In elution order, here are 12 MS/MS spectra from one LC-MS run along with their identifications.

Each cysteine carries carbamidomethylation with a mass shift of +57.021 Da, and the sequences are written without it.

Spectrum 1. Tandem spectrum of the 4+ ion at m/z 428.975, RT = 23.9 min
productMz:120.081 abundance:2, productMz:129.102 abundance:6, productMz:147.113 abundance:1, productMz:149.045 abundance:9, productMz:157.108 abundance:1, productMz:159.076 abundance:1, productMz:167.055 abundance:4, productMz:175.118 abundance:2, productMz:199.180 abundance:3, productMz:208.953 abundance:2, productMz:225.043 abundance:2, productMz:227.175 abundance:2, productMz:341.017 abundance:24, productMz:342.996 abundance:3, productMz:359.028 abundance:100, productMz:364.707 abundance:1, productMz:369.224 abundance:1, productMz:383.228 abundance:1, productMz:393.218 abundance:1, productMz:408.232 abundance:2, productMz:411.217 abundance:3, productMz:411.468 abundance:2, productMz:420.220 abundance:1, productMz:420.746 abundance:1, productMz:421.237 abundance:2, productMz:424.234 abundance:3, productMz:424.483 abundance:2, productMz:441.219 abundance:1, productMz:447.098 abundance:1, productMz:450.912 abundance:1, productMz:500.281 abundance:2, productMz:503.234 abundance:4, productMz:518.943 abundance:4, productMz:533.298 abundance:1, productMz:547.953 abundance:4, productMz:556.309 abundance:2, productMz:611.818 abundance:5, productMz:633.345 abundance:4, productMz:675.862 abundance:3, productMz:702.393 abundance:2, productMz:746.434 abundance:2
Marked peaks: y1+ +R (175.118); y3+ +HE (441.219); y10++ (611.818); y11++ +K (675.862); y11+++ (450.912); y13+++ +GF (518.943); y14+++ +S (547.953); y14++++ (411.217); b2+ +AS (159.076); y1-H2O+ (157.108); immonium F (120.081); y14++++ isotope (411.468)
Top candidate: ASGFKGQRPETLHER 0.90
Molecular formula: C73H117N25O23
Monoisotopic mass: 1711.8754 Da
Cleavages seen: 6 of 14
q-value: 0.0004
Neutral mass: 1711.871 Da

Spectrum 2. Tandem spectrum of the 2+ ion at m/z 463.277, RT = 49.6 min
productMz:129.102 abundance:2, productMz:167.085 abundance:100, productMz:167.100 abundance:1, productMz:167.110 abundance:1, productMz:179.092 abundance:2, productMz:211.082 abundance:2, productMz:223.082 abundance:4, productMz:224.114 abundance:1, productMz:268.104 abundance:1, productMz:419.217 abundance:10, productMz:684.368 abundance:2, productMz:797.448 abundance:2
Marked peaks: y6+ (684.368); y7+ +I (797.448)
Top candidate: KIDSPPIR 0.90
Molecular formula: C41H72N12O12
Monoisotopic mass: 924.5393 Da
Cleavages seen: 2 of 7
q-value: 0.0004
Neutral mass: 924.539 Da

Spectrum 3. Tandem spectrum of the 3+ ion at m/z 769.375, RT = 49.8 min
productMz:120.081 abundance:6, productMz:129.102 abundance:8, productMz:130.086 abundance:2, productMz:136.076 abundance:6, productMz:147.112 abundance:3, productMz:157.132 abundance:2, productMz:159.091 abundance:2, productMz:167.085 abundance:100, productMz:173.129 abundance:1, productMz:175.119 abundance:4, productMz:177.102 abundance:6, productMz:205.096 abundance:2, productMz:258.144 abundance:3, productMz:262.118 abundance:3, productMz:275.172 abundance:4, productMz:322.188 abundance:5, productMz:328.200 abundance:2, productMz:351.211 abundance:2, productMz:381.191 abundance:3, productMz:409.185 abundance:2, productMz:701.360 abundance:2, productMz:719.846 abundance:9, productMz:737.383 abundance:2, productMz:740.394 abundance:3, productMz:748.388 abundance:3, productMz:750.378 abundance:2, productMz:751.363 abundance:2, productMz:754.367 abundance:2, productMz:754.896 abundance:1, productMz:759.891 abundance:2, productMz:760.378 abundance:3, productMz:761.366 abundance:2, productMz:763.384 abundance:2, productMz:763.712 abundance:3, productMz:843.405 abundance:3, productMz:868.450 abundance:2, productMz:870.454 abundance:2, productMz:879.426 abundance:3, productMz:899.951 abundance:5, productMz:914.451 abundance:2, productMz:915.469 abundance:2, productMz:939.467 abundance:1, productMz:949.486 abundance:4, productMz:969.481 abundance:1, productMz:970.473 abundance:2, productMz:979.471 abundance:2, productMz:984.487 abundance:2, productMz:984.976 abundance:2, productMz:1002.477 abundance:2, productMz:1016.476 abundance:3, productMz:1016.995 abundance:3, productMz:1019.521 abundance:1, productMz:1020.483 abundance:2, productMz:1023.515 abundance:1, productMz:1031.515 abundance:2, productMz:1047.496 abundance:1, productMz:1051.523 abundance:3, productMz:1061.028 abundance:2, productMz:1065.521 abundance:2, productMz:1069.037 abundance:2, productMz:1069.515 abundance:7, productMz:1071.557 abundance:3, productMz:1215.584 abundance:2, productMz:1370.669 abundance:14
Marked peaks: y1+ +K (147.112); y2+ +Q (275.172); y7+ (879.426); y9+ +SV (1065.521); y14++ (843.405); y15++ +L (899.951); y16++ +V (949.486); y18++ +GF (1051.523); y19+++ +F (750.378); b2+ +GF (205.096); b3+ +G (262.118); b4+ +F (409.185); b18++ (1016.476); y1-H2O+ (129.102); y1-NH3+ (130.086); y2-NH3+ (258.144); y9-H2O+ (1047.496); y13-NH3++ (761.366); y18-CH4SO++ (1019.521); a2+ (177.102); a4+ (381.191); parent-H2O+++ (763.384); parent-NH3+++ (763.712); immonium F (120.081)
Top candidate: GFGFVLFKESESVDKVM(ox)DQK 0.90
Molecular formula: C104H160N24O33S
Monoisotopic mass: 2305.1300 Da
Cleavages seen: 10 of 19
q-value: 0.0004
Neutral mass: 2305.103 Da

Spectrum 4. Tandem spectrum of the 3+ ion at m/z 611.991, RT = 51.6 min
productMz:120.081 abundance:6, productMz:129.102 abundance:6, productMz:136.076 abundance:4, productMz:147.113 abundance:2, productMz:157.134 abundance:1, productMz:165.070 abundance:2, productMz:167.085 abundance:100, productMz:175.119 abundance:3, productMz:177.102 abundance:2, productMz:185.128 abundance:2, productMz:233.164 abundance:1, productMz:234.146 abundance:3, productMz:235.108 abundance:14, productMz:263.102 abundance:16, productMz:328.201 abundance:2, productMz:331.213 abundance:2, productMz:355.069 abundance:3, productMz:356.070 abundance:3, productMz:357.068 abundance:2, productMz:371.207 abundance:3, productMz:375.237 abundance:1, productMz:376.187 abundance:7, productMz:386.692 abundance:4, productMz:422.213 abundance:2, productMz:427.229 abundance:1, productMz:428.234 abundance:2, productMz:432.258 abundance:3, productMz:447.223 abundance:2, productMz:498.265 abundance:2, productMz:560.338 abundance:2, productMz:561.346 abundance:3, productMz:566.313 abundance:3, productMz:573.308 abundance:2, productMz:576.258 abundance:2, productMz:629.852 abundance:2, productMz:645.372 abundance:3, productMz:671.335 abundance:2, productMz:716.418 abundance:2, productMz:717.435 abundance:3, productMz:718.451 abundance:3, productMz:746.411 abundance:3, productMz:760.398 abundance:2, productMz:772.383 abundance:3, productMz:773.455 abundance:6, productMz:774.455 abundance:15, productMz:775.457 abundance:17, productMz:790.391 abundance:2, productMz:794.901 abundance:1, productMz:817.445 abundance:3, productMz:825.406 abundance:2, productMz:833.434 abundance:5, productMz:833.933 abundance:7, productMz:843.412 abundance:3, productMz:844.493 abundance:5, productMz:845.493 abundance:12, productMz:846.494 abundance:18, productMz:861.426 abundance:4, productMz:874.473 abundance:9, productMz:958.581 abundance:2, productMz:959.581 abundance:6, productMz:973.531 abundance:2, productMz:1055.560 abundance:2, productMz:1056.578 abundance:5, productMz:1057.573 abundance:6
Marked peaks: y1+ +R (175.119); y3+ +SI (375.237); y4+ +G (432.258); y6+ +NV (645.372); y7+ +T (746.411); y8+ +A (817.445); y9+ +G (874.473); y10+ +V (973.531); y12++ +TA (573.308); y13++ +L (629.852); b5+ (576.258); b7+ +LT (790.391); b8+ +A (861.426); b6-H2O+ (671.335); b7-H2O+ (772.383); b7-H2O++ (386.692); b8-H2O+ (843.412); b8-H2O++ (422.213); a8+ (833.434); immonium F (120.081)
Top candidate: HGFFSLTAVGATNVGSIR 0.99
Molecular formula: C82H128N24O24
Monoisotopic mass: 1832.9533 Da
Cleavages seen: 11 of 17
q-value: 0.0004
Neutral mass: 1832.951 Da

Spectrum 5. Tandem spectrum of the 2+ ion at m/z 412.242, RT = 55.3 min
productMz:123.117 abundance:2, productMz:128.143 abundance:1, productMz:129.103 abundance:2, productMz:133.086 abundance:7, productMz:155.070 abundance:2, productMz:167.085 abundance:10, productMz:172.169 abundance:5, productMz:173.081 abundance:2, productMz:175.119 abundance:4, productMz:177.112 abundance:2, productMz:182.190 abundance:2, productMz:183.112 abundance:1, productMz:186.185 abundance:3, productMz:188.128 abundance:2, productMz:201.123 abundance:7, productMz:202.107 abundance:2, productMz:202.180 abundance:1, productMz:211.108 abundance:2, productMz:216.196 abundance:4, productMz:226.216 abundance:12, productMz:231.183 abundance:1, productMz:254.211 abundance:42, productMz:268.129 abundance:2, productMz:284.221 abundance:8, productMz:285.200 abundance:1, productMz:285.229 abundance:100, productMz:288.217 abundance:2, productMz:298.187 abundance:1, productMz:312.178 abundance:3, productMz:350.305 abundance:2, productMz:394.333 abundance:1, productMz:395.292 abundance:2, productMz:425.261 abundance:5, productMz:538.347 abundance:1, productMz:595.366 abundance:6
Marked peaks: y1+ +R (175.119); y2+ +H (312.178); y3+ +I (425.261); y4+ +L (538.347); y5+ +G (595.366); y5++ (298.187); b2-H2O+ (211.108); b3-H2O+ (268.129); a2+ (201.123)
Top candidate: LDGLIHR 0.90
Molecular formula: C36H62N12O10
Monoisotopic mass: 822.4712 Da
Cleavages seen: 5 of 6
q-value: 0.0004
Neutral mass: 822.469 Da

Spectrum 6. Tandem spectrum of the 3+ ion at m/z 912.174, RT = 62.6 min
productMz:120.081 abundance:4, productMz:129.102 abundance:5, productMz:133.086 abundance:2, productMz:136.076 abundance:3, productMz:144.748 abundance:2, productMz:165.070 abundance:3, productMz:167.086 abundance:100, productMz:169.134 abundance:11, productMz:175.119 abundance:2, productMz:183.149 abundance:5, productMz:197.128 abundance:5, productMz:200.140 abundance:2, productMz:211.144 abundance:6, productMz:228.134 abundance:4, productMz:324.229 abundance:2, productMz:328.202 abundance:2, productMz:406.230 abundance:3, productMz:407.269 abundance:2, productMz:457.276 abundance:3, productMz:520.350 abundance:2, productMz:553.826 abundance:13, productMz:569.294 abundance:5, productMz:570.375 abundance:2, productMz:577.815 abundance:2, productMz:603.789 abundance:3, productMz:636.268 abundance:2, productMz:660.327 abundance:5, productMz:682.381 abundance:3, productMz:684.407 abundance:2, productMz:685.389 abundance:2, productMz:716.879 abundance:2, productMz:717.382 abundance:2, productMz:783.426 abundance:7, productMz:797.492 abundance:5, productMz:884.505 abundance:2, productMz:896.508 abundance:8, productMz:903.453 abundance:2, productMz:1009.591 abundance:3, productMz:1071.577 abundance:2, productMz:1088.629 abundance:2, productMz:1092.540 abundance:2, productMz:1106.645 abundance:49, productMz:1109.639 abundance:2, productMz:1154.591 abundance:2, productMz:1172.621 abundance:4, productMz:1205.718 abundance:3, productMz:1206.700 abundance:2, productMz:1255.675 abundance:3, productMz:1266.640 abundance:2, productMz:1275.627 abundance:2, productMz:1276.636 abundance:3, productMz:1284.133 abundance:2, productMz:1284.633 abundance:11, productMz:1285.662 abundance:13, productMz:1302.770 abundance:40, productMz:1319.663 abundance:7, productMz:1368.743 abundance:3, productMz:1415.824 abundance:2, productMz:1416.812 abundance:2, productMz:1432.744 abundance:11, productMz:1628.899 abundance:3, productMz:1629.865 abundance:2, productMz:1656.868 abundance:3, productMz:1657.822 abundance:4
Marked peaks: y4+ (406.230); y5+ +Y (569.294); y6+ +I (682.381); y7+ +T (783.426); y8+ +L (896.508); y9+ +L (1009.591); y10+ +P (1106.645); y10++ (553.826); y11+ +V (1205.718); y12+ +P (1302.770); b5+ (457.276); b7+ +LN (684.407); b8+ +I (797.492); b9+ +S (884.505); b13+ (1172.621); b14+ +M(ox) (1319.663); b14++ (660.327); b15+ +L (1432.744); b15++ (716.879); y1-H2O+ (129.102); y10-H2O+ (1088.629); b13-H2O++ (577.815); b15-CH4SO+ (1368.743); int(PV-CO) (169.134); int(LP-CO) (183.149); int(PV) (197.128); int(LN-CO) (200.140); int(LP) (211.144); int(LN) (228.134); int(PLL) (324.229); int(LPVP) (407.269); int(PVPLL) (520.350); immonium Y (136.076); b15++ isotope (717.382)
Top candidate: SKGAILNISSGSGM(ox)LPVPLLTIYSATK 0.99
Molecular formula: C122H208N30O38S
Monoisotopic mass: 2733.4987 Da
Cleavages seen: 15 of 26
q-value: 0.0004
Neutral mass: 2733.500 Da

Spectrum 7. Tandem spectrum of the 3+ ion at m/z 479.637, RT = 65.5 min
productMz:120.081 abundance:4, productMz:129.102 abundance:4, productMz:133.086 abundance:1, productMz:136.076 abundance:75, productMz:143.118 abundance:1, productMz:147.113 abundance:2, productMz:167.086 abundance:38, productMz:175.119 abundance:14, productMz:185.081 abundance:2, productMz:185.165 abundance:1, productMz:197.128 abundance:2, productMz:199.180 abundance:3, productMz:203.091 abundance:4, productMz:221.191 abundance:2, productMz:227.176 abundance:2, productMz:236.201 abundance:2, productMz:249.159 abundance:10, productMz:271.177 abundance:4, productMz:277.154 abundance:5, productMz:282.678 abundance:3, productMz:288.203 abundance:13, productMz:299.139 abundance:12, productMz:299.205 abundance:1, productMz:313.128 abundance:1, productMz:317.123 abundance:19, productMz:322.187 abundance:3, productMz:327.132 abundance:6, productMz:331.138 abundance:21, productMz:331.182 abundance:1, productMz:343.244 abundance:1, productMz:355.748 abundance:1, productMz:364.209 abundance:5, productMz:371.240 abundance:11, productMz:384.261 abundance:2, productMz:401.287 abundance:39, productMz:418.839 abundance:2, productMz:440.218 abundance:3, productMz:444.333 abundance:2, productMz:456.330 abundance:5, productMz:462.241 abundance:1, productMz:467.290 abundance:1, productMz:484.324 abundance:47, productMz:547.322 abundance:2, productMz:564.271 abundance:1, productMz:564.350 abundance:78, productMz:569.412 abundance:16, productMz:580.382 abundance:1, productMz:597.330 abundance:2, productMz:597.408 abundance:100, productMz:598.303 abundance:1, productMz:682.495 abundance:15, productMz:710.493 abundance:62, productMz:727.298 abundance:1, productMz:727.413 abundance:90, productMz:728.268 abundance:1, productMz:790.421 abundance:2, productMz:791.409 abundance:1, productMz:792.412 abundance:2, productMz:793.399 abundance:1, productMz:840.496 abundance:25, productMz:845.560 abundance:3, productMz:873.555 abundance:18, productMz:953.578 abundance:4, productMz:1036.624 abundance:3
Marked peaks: y1+ +R (175.119); y2+ +L (288.203); y3+ +L (401.287); y4+ +Y (564.350); y4++ (282.678); y5+ +Y (727.413); y5++ (364.209); y6+ +L (840.496); y7+ +L (953.578); b3+ +RTI (371.240); b4+ +L (484.324); b5+ +L (597.408); b5++ (299.205); b6+ +L (710.493); b6++ (355.748); b7+ +Y (873.555); b8+ +Y (1036.624); y2-NH3+ (271.177); y3-NH3+ (384.261); y4-NH3+ (547.322); b5-NH3+ (580.382); a3+ (343.244); a4+ (456.330); a5+ (569.412); a6+ (682.495); a7+ (845.560); int(IL-CO) (199.180); int(IL) (227.176); int(LY-CO) (249.159); int(LY) (277.154); int(YY-CO) (299.139); int(YY) (327.132); int(LYY) (440.218); immonium Y (136.076)
Top candidate: RTILLLYYLLR 0.99
Molecular formula: C70H117N17O15
Monoisotopic mass: 1435.8915 Da
Cleavages seen: 8 of 10
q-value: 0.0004
Neutral mass: 1435.889 Da

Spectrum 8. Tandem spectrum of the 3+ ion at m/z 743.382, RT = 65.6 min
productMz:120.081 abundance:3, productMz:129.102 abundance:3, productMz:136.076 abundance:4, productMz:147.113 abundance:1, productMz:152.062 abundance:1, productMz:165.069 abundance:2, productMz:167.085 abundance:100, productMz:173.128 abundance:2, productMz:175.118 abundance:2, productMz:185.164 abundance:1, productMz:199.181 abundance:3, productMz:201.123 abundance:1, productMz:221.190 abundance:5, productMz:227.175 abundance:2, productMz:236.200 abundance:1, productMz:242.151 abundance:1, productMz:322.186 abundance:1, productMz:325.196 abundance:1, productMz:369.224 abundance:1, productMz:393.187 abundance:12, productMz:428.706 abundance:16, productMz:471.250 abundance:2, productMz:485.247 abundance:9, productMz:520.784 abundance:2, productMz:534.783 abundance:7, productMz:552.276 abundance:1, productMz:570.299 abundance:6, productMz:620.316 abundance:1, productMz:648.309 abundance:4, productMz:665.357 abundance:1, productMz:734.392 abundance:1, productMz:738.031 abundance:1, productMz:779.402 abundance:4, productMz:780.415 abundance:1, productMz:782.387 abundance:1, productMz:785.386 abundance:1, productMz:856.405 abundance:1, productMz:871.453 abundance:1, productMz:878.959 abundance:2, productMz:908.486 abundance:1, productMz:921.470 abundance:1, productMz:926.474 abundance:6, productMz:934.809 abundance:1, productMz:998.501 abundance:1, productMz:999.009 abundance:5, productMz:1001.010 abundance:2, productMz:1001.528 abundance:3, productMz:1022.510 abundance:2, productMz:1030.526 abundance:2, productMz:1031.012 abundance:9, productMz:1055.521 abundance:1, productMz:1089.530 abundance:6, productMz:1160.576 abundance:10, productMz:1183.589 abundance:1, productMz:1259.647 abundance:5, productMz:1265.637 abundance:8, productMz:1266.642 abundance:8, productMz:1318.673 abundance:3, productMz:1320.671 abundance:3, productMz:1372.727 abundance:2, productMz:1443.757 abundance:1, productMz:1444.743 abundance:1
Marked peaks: y1+ +R (175.118); y4+ +EFT (552.276); y5+ +I (665.357); y6+ +N (779.402); y7+ +F (926.474); y8+ +Y (1089.530); y9+ +A (1160.576); y10+ +V (1259.647); y11+ +L (1372.727); y12+ +A (1443.757); b5+ (648.309); b6++ +H (393.187); b7+ +A (856.405); b7++ (428.706); b8++ +L (485.247); b9++ +V (534.783); b10++ +A (570.299); b13++ +YFN (782.387); a5+ (620.316); int(HAL) (322.186); immonium F (120.081); immonium Y (136.076)
Top candidate: RNDYVHALVAYFNIEFTR 0.99
Molecular formula: C103H150N28O28
Monoisotopic mass: 2227.1174 Da
Cleavages seen: 11 of 17
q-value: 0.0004
Neutral mass: 2227.124 Da

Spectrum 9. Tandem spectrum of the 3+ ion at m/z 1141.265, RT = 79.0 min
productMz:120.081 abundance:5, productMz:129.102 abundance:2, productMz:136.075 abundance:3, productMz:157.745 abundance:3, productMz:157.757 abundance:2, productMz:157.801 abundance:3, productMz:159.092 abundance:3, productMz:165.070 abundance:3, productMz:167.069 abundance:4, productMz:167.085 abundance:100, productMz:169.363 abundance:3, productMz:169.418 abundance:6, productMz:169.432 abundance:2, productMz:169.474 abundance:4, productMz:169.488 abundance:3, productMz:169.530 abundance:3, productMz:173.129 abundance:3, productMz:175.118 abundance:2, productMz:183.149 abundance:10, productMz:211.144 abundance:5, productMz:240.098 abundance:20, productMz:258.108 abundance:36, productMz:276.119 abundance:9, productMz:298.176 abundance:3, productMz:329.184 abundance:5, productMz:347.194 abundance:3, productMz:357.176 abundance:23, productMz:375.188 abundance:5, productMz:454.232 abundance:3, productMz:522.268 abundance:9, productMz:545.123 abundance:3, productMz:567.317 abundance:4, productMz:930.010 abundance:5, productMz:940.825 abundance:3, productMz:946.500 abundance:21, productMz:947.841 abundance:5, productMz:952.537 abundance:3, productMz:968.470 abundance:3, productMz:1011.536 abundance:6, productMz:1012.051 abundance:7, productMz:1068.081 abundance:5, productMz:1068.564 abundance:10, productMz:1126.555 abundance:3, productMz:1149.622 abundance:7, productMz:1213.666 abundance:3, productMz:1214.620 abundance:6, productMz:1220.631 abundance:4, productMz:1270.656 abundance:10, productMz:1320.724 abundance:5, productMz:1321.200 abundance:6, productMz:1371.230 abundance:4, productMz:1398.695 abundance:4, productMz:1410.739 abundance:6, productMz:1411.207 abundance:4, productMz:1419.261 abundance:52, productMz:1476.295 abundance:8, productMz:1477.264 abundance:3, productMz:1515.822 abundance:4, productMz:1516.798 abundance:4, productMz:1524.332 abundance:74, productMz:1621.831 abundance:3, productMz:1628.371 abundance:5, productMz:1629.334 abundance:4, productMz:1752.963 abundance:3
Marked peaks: y1+ +R (175.118); y4+ +SYP (522.268); y15++ (930.010); y16++ +Y (1011.536); y17++ +L (1068.081); y18++ +Y (1149.622); y20++ +NQ (1270.656); y23++ +PTV (1419.261); y25++ +PI (1524.332); b3+ +SST (276.119); b4+ +V (375.188); y23-NH3++ (1410.739); y25-NH3++ (1515.822); b3-H2O+ (258.108); b4-H2O+ (357.176); b5-H2O+ (454.232); b6-H2O+ (567.317); a4+ (347.194); int(PI-CO) (183.149); int(PI) (211.144); int(TVP) (298.176); immonium F (120.081); immonium Y (136.075)
Top candidate: SSTVPIPTVNQYLYFLFAPTLIYRDSYPR 0.90
Molecular formula: C163H241N37O44
Monoisotopic mass: 3420.7758 Da
Cleavages seen: 10 of 28
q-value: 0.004
Neutral mass: 3420.773 Da

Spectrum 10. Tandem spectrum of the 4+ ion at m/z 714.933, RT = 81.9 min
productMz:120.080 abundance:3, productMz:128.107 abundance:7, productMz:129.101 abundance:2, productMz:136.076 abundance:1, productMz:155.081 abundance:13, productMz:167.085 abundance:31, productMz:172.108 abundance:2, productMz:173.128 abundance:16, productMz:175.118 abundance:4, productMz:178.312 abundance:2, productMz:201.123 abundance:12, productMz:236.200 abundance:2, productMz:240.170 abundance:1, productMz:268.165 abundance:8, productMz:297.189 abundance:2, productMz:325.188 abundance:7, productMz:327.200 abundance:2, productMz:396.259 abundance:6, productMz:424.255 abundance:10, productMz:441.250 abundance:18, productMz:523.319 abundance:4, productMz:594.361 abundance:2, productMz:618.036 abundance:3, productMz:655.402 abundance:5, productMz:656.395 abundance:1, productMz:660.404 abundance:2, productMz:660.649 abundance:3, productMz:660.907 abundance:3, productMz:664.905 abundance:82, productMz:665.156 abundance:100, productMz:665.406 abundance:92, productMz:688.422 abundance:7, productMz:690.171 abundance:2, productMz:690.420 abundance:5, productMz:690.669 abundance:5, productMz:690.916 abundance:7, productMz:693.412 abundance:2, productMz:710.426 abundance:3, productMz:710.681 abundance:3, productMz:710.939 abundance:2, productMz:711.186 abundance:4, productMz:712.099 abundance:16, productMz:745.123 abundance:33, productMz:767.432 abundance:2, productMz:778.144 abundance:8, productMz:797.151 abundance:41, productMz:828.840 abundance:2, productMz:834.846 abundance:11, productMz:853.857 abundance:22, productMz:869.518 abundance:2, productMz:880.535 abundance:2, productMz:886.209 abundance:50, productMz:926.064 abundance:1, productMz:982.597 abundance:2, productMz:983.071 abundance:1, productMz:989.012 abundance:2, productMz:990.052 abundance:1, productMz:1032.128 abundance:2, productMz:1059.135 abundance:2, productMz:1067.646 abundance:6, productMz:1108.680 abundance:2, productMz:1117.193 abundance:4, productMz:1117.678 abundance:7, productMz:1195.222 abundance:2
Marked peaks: y1+ +R (175.118); y8++ (441.250); y15++ (869.518); y16++ +L (926.064); y17++ +L (982.597); y17+++ (655.402); y18++ +V (1032.128); y18+++ (688.422); y19++ +A (1067.646); y19+++ (712.099); y20++ +V (1117.193); y20+++ (745.123); y21+++ +V (778.144); y22++ +G (1195.222); y22+++ (797.151); y23+++ +L (834.846); y24+++ +G (853.857); y25+++ +P (886.209); y25++++ (664.905); y26++++ +T (690.171); b2+ +VT (201.123); y19-NH3++ (1059.135); y20-NH3++ (1108.680); a2+ (173.128); parent-H2O++++ (710.426); parent-NH3++++ (710.681); int(PGL) (268.165); int(PGLG) (325.188); int(GLGV) (327.200); int(PGLGV) (424.255); immonium F (120.080); y25++++ isotope (665.156); y25++++ 2nd isotope (665.406); y26++++ isotope (690.420); y26++++ 2nd isotope (690.669); y26++++ 3rd isotope (690.916)
Top candidate: VTPGLGVVAVLLLFLVVREPPRGAVER 0.99
Molecular formula: C133H226N36O33
Monoisotopic mass: 2855.7113 Da
Cleavages seen: 14 of 26
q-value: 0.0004
Neutral mass: 2855.703 Da

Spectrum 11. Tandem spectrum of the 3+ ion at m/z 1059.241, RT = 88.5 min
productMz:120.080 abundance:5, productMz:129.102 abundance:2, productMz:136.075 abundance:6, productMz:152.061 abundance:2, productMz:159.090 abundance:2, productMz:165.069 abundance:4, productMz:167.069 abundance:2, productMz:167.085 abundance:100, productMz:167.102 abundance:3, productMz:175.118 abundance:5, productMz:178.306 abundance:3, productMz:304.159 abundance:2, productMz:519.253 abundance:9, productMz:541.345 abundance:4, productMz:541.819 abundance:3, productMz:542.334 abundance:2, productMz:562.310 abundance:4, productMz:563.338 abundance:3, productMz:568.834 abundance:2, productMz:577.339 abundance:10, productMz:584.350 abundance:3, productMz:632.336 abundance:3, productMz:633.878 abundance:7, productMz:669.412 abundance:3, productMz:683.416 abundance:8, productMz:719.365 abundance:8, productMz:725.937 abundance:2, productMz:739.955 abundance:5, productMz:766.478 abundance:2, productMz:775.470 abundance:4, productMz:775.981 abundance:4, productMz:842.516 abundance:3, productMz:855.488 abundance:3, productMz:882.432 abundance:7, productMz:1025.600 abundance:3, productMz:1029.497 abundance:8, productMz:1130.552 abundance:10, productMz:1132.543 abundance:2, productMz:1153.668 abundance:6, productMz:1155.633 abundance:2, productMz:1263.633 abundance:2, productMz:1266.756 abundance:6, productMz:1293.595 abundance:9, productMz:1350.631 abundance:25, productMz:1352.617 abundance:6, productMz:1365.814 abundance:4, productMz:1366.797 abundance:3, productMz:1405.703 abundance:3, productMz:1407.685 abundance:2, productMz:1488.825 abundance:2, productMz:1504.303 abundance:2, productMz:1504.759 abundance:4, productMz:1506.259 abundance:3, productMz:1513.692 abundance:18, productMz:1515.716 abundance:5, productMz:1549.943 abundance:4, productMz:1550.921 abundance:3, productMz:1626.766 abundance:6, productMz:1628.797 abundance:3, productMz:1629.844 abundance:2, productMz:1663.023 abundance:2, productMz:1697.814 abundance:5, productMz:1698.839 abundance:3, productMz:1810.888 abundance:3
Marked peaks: y1+ +R (175.118); y2+ +E (304.159); y4+ +SQ (519.253); y5+ +I (632.336); y6+ +S (719.365); y7+ +Y (882.432); y8+ +F (1029.497); y9+ +T (1130.552); y10+ +Y (1293.595); y11+ +G (1350.631); y12+ +Y (1513.692); y13+ +I (1626.766); y14+ +A (1697.814); y15+ +L (1810.888); b5+ (584.350); b8+ +TGL (855.488); b10+ +GI (1025.600); b11++ +G (541.819); b12+ +A (1153.668); b12++ (577.339); b13+ +L (1266.756); b13++ (633.878); b14+ +V (1365.814); b14++ (683.416); b15++ +L (739.955); b16+ +A (1549.943); b16++ (775.470); b17+ +I (1663.023); b12-NH3++ (568.834); b16-H2O++ (766.478); immonium F (120.080); immonium Y (136.075)
Top candidate: TRNIVTGLGIGALVLAIYGYTFYSISQER 0.99
Molecular formula: C146H231N37O42
Monoisotopic mass: 3174.7077 Da
Cleavages seen: 20 of 28
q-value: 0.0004
Neutral mass: 3174.701 Da

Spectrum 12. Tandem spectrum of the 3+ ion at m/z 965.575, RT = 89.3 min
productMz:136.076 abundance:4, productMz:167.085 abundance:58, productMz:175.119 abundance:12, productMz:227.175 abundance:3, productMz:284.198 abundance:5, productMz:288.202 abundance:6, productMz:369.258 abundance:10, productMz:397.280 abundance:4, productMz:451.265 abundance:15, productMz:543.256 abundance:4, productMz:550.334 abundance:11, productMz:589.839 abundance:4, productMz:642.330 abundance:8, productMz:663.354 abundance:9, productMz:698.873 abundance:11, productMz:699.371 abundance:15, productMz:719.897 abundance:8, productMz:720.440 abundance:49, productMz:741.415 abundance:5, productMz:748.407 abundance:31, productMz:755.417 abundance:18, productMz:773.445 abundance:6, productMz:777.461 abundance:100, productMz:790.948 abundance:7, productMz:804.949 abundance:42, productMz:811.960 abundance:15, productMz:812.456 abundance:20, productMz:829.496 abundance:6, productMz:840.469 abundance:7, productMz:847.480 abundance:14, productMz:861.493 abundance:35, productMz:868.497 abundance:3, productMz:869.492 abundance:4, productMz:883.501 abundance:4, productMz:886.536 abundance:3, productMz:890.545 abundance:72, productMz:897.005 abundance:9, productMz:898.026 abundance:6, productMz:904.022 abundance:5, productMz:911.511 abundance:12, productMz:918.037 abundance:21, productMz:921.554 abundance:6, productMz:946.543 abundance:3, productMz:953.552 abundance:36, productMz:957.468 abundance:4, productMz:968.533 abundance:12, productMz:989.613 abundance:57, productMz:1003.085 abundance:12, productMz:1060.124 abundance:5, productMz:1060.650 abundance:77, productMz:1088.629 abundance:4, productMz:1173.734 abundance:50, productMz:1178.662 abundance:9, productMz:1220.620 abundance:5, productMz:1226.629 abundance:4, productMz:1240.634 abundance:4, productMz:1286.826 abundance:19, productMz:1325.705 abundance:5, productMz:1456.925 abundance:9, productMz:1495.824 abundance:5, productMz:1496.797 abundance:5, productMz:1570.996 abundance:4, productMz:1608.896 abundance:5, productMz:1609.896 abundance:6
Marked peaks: y1+ +R (175.119); y2+ +L (288.202); y3+ +Y (451.265); y4+ +V (550.334); y6+ +GL (720.440); y7+ +G (777.461); y8+ +I (890.545); y9+ +V (989.613); y10+ +A (1060.650); y11+ +L (1173.734); y12+ +L (1286.826); y14+ +GL (1456.925); b3+ +VIR (369.258); b7+ (840.469); b8+ +A (911.511); b9+ +G (968.533); b11+ +PL (1178.662); b11++ (589.839); b12+ +M(ox) (1325.705); b12++ (663.354); b13++ +L (719.897); b14++ +G (748.407); b15+ +L (1608.896); b15++ (804.949); b16++ +L (861.493); b17++ +L (918.037); b18++ +A (953.552); b19++ +V (1003.085); int(LL) (227.175); int(LGL) (284.198); int(LGLL) (397.280); int(PPNYA) (543.256); immonium Y (136.076); b15+ isotope (1609.896)
Top candidate: VIRPPNYAGPLM(ox)LGLLLAVIGGLVYLR 0.99
Molecular formula: C137H228N34O32S
Monoisotopic mass: 2893.6980 Da
Cleavages seen: 19 of 26
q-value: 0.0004
Neutral mass: 2893.703 Da

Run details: Taxon: Homo sapiens. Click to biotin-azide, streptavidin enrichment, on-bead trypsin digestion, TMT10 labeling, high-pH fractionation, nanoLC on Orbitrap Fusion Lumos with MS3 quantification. Protease for the digest: trypsin. Instrument = Orbitrap Fusion Lumos; fragmentation = HCD.